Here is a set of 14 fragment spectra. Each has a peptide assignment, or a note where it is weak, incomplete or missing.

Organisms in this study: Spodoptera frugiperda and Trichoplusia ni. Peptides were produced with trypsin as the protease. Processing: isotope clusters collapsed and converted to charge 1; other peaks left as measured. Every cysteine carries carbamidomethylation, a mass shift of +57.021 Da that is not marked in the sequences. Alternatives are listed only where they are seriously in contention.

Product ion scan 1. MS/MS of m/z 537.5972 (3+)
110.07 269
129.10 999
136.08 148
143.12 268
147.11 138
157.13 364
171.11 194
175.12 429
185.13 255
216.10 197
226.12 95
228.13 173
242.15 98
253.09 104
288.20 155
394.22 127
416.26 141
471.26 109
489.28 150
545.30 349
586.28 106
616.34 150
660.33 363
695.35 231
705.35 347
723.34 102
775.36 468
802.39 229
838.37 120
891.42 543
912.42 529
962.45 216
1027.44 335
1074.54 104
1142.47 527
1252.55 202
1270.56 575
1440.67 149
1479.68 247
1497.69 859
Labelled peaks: 175.12 is y1 +R | 288.20 is y2 +L | 416.26 is y3 +Q | 545.30 is y4 +E | 660.33 is y5 +D | 775.36 is y6 +D | 912.42 is y7 +H | 1027.44 is y8 +D | 1142.47 is y9 +D | 1270.56 is y10 +K | 1440.67 is y12 +GI | 1497.69 is y13 +G | 171.11 is b2 +IG | 228.13 is b3 +G | 1252.55 is y10-H2O | 1479.68 is y13-H2O | 143.12 is a2 | 242.15 is int. QL | 253.09 is int. DH | 110.07 is immonium H
Top candidate: IGGIKDDHDDEQLR, probability 99%
Mods: none
Formula: C66H107N21O26
Precursor error: +0.1 ppm
Share of listed intensity explained: 58%

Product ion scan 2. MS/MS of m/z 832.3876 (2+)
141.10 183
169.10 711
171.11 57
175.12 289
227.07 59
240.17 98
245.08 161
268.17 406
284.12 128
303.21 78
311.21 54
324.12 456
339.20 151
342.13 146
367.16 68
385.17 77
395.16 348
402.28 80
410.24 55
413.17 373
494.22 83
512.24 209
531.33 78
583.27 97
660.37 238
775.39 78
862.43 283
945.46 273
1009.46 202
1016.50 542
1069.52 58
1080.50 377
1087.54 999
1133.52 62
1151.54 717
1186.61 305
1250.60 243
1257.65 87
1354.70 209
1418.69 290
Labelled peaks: 175.12 is y1 +R | 303.21 is y2 +K | 402.28 is y3 +V | 531.33 is y4 +E | 660.37 is y5 +E | 775.39 is y6 +D | 862.43 is y7 +S | 1009.46 is y8 +M[Oxidation] | 1080.50 is y9 +A | 1151.54 is y10 +A | 1250.60 is y11 +V | 1418.69 is y13 +PA | 245.08 is b2 +ED | 342.13 is b3 +P | 413.17 is b4 +A | 512.24 is b5 +V | 583.27 is b6 +A | 945.46 is y8-CH4SO | 1016.50 is y9-CH4SO | 1087.54 is y10-CH4SO | 1133.52 is y10-H2O | 1186.61 is y11-CH4SO | 1257.65 is y12-CH4SO | 1354.70 is y13-CH4SO | 227.07 is b2-H2O | 324.12 is b3-H2O | 395.16 is b4-H2O | 494.22 is b5-H2O | 385.17 is a4 | 141.10 is int. PA-CO | 169.10 is int. PA | 171.11 is int. AV | 268.17 is int. PAV | 284.12 is int. DPA | 339.20 is int. PAVA | 410.24 is int. PAVAA
Top candidate: EDPAVAAM[Oxidation]SDEEVKR at M+1, probability 99%
Mods: oxidation on M8
Formula: C67H111N19O28S
Share of listed intensity explained: 97%

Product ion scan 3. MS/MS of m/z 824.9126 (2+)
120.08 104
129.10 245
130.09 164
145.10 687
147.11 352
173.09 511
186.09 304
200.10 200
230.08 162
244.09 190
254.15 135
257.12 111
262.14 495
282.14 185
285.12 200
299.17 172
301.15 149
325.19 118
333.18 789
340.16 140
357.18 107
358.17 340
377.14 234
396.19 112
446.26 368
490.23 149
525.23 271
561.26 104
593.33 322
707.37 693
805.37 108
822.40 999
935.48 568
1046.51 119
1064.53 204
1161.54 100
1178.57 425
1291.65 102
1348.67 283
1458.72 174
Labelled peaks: 147.11 is y1 +K | 262.14 is y2 +D | 333.18 is y3 +A | 446.26 is y4 +L | 593.33 is y5 +F | 707.37 is y6 +N | 822.40 is y7 +N[Deamidated] | 935.48 is y8 +L | 1064.53 is y9 +E | 1178.57 is y10 +N | 1291.65 is y11 +L | 1348.67 is y12 +G | 173.09 is b2 +TA | 301.15 is b3 +Q | 358.17 is b4 +G | 129.10 is y1-H2O | 130.09 is y1-NH3 | 805.37 is y7-NH3 | 1046.51 is y9-H2O | 1161.54 is y10-NH3 | 1458.72 is y13-H2O | 340.16 is b4-H2O | 145.10 is a2 | 186.09 is int. QG | 200.10 is int. AQ | 230.08 is int. N[Deamidated]N | 244.09 is int. NE | 257.12 is int. AQG | 299.17 is int. QGL | 357.18 is int. LNE | 377.14 is int. N[Deamidated]NF | 490.23 is int. LN[Deamidated]NF | 120.08 is immonium F
Top candidate: TAQGLNELN[Deamidated]NFLADK, probability 95%
Mods: deamidation on N9
Formula: C71H113N19O26
Precursor error: +0.1 ppm
Share of listed intensity explained: 90%

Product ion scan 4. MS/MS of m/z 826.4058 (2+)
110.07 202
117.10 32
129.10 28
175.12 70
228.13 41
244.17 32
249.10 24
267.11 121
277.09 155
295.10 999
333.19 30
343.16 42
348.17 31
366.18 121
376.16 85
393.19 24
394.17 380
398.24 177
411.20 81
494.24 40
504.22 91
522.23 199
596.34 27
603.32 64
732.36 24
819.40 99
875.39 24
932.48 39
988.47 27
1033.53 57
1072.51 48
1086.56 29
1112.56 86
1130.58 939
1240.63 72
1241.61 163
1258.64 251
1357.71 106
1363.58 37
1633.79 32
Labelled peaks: 175.12 is y1 +R | 603.32 is y5 | 732.36 is y6 +E | 819.40 is y7 +S | 932.48 is y8 +L | 1033.53 is y9 +T | 1130.58 is y10 +P | 1258.64 is y11 +Q | 1357.71 is y12 +V | 295.10 is b2 +[Formyl]-EH | 394.17 is b3 +V | 522.23 is b4 +Q | 1112.56 is y10-H2O | 1240.63 is y11-H2O | 1241.61 is y11-NH3 | 277.09 is b2-H2O | 376.16 is b3-H2O | 504.22 is b4-H2O | 267.11 is a2 | 366.18 is a3 | 494.24 is a4 | 228.13 is int. VQ | 110.07 is immonium H
Top candidate: [Formyl]-EHVQPTLSETAQQR, probability 85%
Mods: formylation on the N-terminus
Formula: C68H110N22O26
Precursor error: +0.5 ppm
Share of listed intensity explained: 86%

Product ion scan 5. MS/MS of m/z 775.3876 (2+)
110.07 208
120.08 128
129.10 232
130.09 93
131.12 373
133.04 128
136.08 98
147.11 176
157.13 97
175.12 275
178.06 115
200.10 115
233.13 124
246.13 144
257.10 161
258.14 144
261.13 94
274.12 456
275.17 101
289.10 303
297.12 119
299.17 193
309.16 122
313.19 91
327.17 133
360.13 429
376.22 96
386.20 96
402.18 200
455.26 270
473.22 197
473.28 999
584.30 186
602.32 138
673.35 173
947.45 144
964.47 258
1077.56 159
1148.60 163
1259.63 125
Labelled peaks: 147.11 is y1 +K | 275.17 is y2 +Q | 376.22 is y3 +T | 473.28 is y4 +P | 602.32 is y5 +E | 673.35 is y6 +A | 964.47 is y8 +W[Trp->Kynurenin]T | 1077.56 is y9 +L | 1148.60 is y10 +A | 274.12 is b2 +IC | 402.18 is b3 +Q | 473.22 is b4 +A | 129.10 is y1-H2O | 130.09 is y1-NH3 | 258.14 is y2-NH3 | 455.26 is y4-H2O | 584.30 is y5-H2O | 947.45 is y8-NH3 | 1259.63 is y11-NH3 | 246.13 is a2 | 200.10 is int. QA | 289.10 is int. CQ | 309.16 is int. PTQ-H2O | 313.19 is int. QAL | 327.17 is int. PTQ | 360.13 is int. CQA | 133.04 is immonium C(cam)
Top candidate: ICQALW[Trp->Kynurenin]TAEPTQK, probability 90%
Mods: oxidation to kynurenine on W6
Formula: C67H108N18O22S
Precursor error: +0.0 ppm
Share of listed intensity explained: 74%

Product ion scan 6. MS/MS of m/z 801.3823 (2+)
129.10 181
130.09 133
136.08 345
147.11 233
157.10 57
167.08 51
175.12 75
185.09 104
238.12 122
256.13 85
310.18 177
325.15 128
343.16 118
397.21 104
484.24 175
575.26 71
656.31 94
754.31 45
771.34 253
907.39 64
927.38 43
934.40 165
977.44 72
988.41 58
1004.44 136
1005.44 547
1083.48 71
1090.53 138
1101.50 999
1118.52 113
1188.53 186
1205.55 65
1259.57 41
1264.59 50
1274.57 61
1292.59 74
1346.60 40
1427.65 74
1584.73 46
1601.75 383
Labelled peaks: 147.11 is y1 +K | 310.18 is y2 +Y | 397.21 is y3 +S | 484.24 is y4 +S | 656.31 is b5 | 771.34 is b6 +D | 934.40 is b7 +Y | 1005.44 is b8 +A | 1118.52 is b9 +I | 1205.55 is b10 +S | 1292.59 is b11 +S | 129.10 is y1-H2O | 130.09 is y1-NH3 | 1427.65 is y12-H2O | 754.31 is b6-NH3 | 988.41 is b8-NH3 | 1101.50 is b9-NH3 | 1188.53 is b10-NH3 | 1274.57 is b11-H2O | 977.44 is a8 | 1090.53 is a9 | 1264.59 is a11 | 1601.75 is prec | 136.08 is immonium Y
Top candidate: RQQQDDYAISSYK, probability 99%
Mods: none
Formula: C68H104N20O25
Precursor error: +1.2 ppm
Share of listed intensity explained: 79%

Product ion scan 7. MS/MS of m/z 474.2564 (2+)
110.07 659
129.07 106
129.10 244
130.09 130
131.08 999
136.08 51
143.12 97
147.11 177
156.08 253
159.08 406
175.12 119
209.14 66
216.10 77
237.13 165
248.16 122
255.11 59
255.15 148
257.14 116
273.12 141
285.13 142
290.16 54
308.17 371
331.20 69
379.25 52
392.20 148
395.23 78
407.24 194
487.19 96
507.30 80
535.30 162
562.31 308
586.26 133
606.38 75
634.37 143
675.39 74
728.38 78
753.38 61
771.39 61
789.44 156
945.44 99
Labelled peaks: 156.08 is y1 +H | 255.15 is y2 +V | 392.20 is y3 +H | 562.31 is y5 +GL | 675.39 is y6 +I | 789.44 is y8 +GG | 395.23 is y8^2 | 159.08 is b2 +SA | 216.10 is b3 +G | 273.12 is b4 +G | 237.13 is y2-H2O | 255.11 is b4-H2O | 131.08 is a2 | 129.07 is int. AG | 308.17 is int. GLH | 407.24 is int. GLHV | 110.07 is immonium H
Top candidate: SAGGIGLHVH, probability 99%
Mods: none
Formula: C41H66N14O12
Precursor error: -0.2 ppm
Share of listed intensity explained: 64%

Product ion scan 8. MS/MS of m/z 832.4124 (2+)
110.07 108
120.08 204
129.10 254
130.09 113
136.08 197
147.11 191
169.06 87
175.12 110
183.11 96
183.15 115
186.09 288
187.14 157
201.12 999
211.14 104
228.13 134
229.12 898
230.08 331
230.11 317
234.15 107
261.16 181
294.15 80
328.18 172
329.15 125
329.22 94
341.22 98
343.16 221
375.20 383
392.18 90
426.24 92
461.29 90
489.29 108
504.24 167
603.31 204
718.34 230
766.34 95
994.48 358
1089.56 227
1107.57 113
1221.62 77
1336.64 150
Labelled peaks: 147.11 is y1 +K | 261.16 is y2 +N | 375.20 is y3 +N | 504.24 is y4 +E | 603.31 is y5 +V | 718.34 is y6 +D | 994.48 is y8 +YL | 1107.57 is y9 +I | 1221.62 is y10 +N | 1336.64 is y11 +N[Deamidated] | 229.12 is b2 +DL | 328.18 is b3 +V | 129.10 is y1-H2O | 130.09 is y1-NH3 | 1089.56 is y9-H2O | 201.12 is a2 | 228.13 is int. NI | 230.08 is int. N[Deamidated]N | 329.15 is int. VN[Deamidated]N | 343.16 is int. N[Deamidated]NI | 392.18 is int. YLD | 136.08 is immonium Y
Top candidate: DLVN[Deamidated]NIYLDVENNK, probability 95% / DLVNN[Deamidated]IYLDVENNK, probability 5%
Localization is not certain.
Mods: deamidation on N4
Formula: C72H114N18O27
Precursor error: +0.1 ppm
Share of listed intensity explained: 71%

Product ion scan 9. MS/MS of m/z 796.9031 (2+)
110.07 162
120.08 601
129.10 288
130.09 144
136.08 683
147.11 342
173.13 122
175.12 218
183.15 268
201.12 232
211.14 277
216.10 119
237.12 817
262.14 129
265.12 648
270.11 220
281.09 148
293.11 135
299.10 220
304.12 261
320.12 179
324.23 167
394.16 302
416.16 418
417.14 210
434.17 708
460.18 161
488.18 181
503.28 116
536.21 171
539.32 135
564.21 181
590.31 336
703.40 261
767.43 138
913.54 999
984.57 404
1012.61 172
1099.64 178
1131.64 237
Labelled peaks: 147.11 is y1 +K | 262.14 is y2 +D | 503.28 is y4 +QL | 590.31 is y5 +S | 703.40 is y6 +L | 913.54 is y8 +PI | 984.57 is y9 +A | 1131.64 is y10 +F | 299.10 is b3 +ND[Dehydrated]S | 129.10 is y1-H2O | 130.09 is y1-NH3 | 281.09 is b3-H2O | 324.23 is int. PIL | 539.32 is int. PILSQ | 120.08 is immonium F | 136.08 is immonium Y
Top candidate: ND[Dehydrated]SYFAPILSQLDK, probability 80% / NDS[Dehydrated]YFAPILSQLDK, probability 5%
Localization is not certain.

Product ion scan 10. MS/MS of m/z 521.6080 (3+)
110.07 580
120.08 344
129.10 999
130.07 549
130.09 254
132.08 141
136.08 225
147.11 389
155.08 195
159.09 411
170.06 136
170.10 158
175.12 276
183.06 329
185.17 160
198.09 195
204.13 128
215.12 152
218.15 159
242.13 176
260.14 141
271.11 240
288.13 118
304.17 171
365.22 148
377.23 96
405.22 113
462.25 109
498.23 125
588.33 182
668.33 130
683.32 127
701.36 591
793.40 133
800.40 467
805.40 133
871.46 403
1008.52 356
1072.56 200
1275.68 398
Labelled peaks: 147.11 is y1 +K | 204.13 is y2 +G | 701.36 is y6 | 871.46 is y8 +GL | 1008.52 is y9 +H | 1275.68 is y12 +PGL | 288.13 is b2 +WT | 129.10 is y1-H2O | 130.09 is y1-NH3 | 260.14 is a2 | 405.22 is int. PGLH | 462.25 is int. PGLHG | 498.23 is int. PERN[Deamidated] | 110.07 is immonium H | 159.09 is immonium W
Top candidate: WTPGLHGLPERN[Deamidated]GK, probability 90%
Mods: deamidation on N12
Formula: C70H107N21O20
Precursor error: +1.3 ppm
Share of listed intensity explained: 49%

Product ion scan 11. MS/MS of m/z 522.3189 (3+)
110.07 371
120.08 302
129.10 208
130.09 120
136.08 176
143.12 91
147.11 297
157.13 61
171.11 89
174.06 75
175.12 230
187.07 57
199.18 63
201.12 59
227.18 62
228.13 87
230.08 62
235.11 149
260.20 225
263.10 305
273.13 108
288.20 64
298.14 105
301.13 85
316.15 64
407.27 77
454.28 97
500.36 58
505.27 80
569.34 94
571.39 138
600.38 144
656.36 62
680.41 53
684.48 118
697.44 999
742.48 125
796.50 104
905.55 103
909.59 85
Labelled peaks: 147.11 is y1 +K | 600.38 is y5 | 697.44 is y6 +P | 796.50 is y7 +V | 909.59 is y8 +L | 171.11 is b2 +LG | 228.13 is b3 +G | 656.36 is b7 | 129.10 is y1-H2O | 130.09 is y1-NH3 | 680.41 is y6-NH3 | 143.12 is a2 | 298.14 is int. IN[Deamidated]S-H2O | 316.15 is int. IN[Deamidated]S | 454.28 is int. PSLR
Top candidate: LGGIN[Deamidated]SILVPSLRPK, probability 95%
Mods: deamidation on N5
Formula: C71H125N19O20
Precursor error: +0.0 ppm
Share of listed intensity explained: 44%

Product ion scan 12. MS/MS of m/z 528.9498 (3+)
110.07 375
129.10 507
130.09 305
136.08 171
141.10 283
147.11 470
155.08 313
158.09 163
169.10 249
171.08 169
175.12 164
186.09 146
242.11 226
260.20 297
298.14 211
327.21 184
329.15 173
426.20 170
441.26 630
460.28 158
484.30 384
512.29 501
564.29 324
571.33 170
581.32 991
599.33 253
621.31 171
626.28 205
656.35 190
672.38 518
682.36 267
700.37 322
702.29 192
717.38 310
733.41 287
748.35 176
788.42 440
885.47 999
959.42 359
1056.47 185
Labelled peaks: 147.11 is y1 +K | 260.20 is y2 +L | 460.28 is y4 +AE | 717.38 is y6 +EQ | 788.42 is y7 +A | 885.47 is y8 +P | 327.21 is b3 +RVA | 441.26 is b4 +N | 512.29 is b5 +A | 599.33 is b6 +S | 700.37 is b7 +T | 129.10 is y1-H2O | 130.09 is y1-NH3 | 564.29 is y11-NH3^2 | 581.32 is b6-H2O | 682.36 is b7-H2O | 484.30 is a5 | 571.33 is a6 | 672.38 is a7 | 141.10 is int. PA-CO | 158.09 is int. AN-CO | 169.10 is int. PA | 186.09 is int. AN | 298.14 is int. PAE | 329.15 is int. AEQ | 426.20 is int. PAEQ | 626.28 is int. PAEQAE
Top candidate: RVANASTPAEQAELK, probability 99%
Mods: none
Formula: C66H113N21O24
Precursor error: +0.5 ppm
Share of listed intensity explained: 76%

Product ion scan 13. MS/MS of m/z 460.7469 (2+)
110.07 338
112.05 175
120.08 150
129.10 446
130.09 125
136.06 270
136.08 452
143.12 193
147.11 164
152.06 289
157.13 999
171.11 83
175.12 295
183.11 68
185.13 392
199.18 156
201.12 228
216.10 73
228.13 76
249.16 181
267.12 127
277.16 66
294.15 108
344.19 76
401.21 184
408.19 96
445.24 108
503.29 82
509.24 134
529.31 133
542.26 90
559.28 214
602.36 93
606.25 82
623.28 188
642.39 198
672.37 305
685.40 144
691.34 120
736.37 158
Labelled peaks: 147.11 is y1 +K | 294.15 is y2 +M[Oxidation] | 408.19 is y3 +N | 509.24 is y4 +T | 623.28 is y5 +N | 736.37 is y6 +L | 185.13 is b2 +AL | 129.10 is y1-H2O | 130.09 is y1-NH3 | 344.19 is y3-CH4SO | 445.24 is y4-CH4SO | 559.28 is y5-CH4SO | 606.25 is y5-NH3 | 672.37 is y6-CH4SO | 157.13 is a2
Top candidate: ALLNTNM[Oxidation]K, probability 99%
Mods: oxidation on M7
Formula: C38H69N11O13S
Precursor error: -0.5 ppm
Share of listed intensity explained: 46%

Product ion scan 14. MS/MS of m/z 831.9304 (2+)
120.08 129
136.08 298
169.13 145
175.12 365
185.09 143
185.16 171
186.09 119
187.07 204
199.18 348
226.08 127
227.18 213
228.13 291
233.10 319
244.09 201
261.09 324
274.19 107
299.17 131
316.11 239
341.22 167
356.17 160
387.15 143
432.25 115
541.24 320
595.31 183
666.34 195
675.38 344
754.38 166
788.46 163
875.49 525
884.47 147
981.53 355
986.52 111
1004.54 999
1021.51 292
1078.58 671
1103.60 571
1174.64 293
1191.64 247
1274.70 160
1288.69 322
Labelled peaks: 175.12 is y1 +R | 675.38 is y6 | 788.46 is y7 +I | 875.49 is y8 +S | 1004.54 is y9 +E | 1103.60 is y10 +V | 1174.64 is y11 +A | 1288.69 is y12 +N | 261.09 is b2 +EM | 986.52 is y9-H2O | 356.17 is b3-H2O | 541.24 is b5-H2O | 233.10 is a2 | 186.09 is int. NA | 228.13 is int. LN | 299.17 is int. LNA
Top candidate: EMLNAVESISTQALR at M+1, probability 99%
Mods: none
Formula: C69H120N20O25S
Share of listed intensity explained: 51%